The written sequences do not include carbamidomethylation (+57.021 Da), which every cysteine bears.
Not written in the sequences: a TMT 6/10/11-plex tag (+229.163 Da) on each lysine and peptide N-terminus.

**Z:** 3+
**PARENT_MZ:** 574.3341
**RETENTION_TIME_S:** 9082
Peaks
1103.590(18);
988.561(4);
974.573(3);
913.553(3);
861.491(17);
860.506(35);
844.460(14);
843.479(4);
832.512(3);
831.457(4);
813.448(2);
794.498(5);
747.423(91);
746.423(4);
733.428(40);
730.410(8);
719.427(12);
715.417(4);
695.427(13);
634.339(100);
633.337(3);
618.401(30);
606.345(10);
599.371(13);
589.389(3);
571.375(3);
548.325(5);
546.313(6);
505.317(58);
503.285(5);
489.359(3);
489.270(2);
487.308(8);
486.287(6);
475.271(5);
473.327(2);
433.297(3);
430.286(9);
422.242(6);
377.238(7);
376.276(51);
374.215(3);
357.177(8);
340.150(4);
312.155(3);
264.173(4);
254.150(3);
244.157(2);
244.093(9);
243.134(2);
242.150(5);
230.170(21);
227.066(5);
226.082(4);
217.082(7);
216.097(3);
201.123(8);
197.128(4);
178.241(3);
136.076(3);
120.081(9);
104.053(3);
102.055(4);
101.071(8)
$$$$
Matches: {"FQELLQDLEK": "99%"}
Molecular formula: C73[13C]8H131N15[15N]2O23
Monoisotopic mass: 1719.9813 Da
Precursor error: -0.5 ppm
Intensity explained: 78%
Bond coverage: 8 of 9
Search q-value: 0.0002
Species: Felis catus
Precursor neutral mass: 1719.980 Da
Peaks accounted for: 101.071 Imm-Q | 102.055 Imm-E | 120.081 Imm-F | 216.097 internal QD-CO | 230.170 whole tag | 242.150 internal LQ | 243.134 internal EL | 244.093 internal QD | 244.157 y2-H2O++ | 357.177 internal LQD | 376.276 y1 | 377.238 b1 | 422.242 y5-H2O++ | 487.308 y2-H2O | 505.317 y2 | 606.345 a3 | 618.401 y3 | 634.339 b3 | 715.417 y4-H2O | 719.427 a4 | 733.428 y4 | 747.423 b4 | 832.512 a5 | 843.479 b5-NH3 | 844.460 y5-NH3 | 860.506 b5 | 861.491 y5 | 974.573 y6 | 988.561 b6 | 1103.590 b7

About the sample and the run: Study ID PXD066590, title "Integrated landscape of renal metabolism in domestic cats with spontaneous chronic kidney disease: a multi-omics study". The sample was prepared from Felis catus. Recorded for this sample: material: kidney cortex. The proteins had been digested by trypsin. The peptides were measured on Orbitrap Fusion Lumos.